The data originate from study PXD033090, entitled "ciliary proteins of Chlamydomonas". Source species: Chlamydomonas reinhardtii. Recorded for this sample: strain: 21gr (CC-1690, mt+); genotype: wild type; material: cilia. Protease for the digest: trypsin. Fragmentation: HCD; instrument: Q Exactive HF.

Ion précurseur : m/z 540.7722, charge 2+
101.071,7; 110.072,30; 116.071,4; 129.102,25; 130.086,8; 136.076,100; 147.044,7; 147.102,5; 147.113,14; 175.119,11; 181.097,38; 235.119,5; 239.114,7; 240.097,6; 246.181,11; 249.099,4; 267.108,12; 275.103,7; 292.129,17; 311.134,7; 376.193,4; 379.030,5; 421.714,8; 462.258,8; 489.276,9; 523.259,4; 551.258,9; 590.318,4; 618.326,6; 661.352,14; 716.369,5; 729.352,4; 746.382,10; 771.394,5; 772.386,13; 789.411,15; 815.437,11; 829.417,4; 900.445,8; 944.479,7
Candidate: YQQAQSEVK
Probability correct: 0.99
Modifications: none
Elemental formula: C46H73N13O17
Precursor error: +4.7 ppm
Explained intensity: 53%
Bond coverage: 6 of 8
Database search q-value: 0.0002
Protein's organism: Chlamydomonas reinhardtii
Residues whose order the peaks leave open: Y1-Q2, S6-E7
Explained peaks:
immonium Q: 101.071
y1-H2O: 129.102
y1-NH3: 130.086
immonium Y: 136.076
y1: 147.113
y2: 246.181
b2-NH3: 275.103
b2: 292.129
y4: 462.258
y5: 590.318
y6: 661.352
y7-H2O: 771.394
y7-NH3: 772.386
y7: 789.411
y8-NH3: 900.445
Likely also present: STM[+15.9949]QELNSR/2 at m/z 541.25, with y1 175.119, y3 376.193, y4 489.276, y5 618.326, y6 746.382